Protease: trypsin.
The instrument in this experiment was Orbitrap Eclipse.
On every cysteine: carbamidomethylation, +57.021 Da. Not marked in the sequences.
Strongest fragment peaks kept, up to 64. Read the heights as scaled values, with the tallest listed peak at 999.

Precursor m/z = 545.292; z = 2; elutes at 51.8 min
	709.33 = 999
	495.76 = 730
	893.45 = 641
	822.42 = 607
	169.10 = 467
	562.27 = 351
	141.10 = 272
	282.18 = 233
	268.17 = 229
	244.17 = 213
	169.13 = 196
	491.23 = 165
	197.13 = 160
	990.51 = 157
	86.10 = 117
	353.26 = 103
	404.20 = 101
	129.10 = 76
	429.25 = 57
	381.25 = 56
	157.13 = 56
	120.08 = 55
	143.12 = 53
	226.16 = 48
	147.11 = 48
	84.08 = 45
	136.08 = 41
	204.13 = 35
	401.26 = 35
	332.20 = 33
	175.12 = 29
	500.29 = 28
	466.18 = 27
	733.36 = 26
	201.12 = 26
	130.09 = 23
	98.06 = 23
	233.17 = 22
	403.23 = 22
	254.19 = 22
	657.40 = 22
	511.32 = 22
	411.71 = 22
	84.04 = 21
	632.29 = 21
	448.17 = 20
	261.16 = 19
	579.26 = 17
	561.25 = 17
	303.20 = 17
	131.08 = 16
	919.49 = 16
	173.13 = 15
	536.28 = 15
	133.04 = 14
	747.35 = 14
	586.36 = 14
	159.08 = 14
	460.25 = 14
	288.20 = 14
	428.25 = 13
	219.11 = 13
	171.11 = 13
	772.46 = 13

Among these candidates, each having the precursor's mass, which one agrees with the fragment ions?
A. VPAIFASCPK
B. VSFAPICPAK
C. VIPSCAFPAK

Candidate A. Count of matched b and y ions: 14 for A, 3 for B and 3 for C.

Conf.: 0.99
Peak labels: y1 147.11, y2 244.17, y3 404.20, y4 491.23, y5 562.27, y6 709.33, y7 822.42, y7(2+) 411.71, y8 893.45, y9 990.51, y9(2+) 495.76, b2 197.13, b3 268.17, b4 381.25, y1-H2O 129.10, y1-NH3 130.09, y2-H2O 226.16, a2 169.13, a4 353.26, int AS-CO 131.08, int PA-CO 141.10, int AS 159.08, int PA 169.10, int FA 219.11, int IF-CO 233.17, int IF 261.16, int PAI 282.18, int AIF 332.20, int AIFA 403.23, int PAIF 429.25, int FASC 466.18, int PAIFA 500.29, imm(K-NH3) 84.08, imm(L/I) 86.10, imm(F) 120.08, imm(C(cam)) 133.04